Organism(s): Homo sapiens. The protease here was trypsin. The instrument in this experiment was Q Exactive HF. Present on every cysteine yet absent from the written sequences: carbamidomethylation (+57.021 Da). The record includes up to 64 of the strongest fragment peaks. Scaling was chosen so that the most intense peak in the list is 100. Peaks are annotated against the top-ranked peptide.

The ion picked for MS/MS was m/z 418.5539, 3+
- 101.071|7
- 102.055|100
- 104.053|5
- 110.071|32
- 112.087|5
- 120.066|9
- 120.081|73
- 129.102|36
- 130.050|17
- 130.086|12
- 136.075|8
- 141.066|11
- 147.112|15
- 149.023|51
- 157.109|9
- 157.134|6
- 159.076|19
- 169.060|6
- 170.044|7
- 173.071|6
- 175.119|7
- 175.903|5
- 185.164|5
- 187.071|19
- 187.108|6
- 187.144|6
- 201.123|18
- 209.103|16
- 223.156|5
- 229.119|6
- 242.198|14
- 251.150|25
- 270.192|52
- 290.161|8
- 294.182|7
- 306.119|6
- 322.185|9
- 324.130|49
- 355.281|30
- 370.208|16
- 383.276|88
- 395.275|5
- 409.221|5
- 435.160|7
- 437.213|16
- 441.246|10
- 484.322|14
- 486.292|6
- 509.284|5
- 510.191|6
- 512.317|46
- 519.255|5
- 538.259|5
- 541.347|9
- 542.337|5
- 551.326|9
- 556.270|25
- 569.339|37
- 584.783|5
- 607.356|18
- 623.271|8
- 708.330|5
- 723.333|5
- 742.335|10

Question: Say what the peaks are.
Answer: 102.055 [y1-H2O], 110.071 [immonium H], 112.087 [immonium R-NH3], 120.066 [y1], 159.076 [internal EG-CO], 169.060 [internal EG-H2O], 187.071 [internal EG], 209.103 [internal AH], 223.156 [internal HL-CO], 242.198 [a2], 251.150 [internal HL], 270.192 [b2], 322.185 [internal AHL], 324.130 [internal DAH], 355.281 [a3], 370.208 [y3], 383.276 [b3], 437.213 [internal DAHL], 441.246 [y4], 484.322 [a4], 512.317 [b4], 538.259 [y5-H2O], 541.347 [a5], 551.326 [b5-H2O], 556.270 [y5], 569.339 [b5], 742.335 [y7]

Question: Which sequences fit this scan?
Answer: RLLEGEDAHLT
Confidence: confident, 99%

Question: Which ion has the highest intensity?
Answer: Identity of m/z 102.055: y1-H2O - the last residue (T), charge 1+ after loss of water.

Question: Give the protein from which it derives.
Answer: Keratin, type I cytoskeletal 17 (KRT17, Q04695), residues 386 to 396.

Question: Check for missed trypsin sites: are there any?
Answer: 1 (after R1).

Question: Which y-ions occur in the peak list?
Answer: y1, y3, y4, y5 and y7.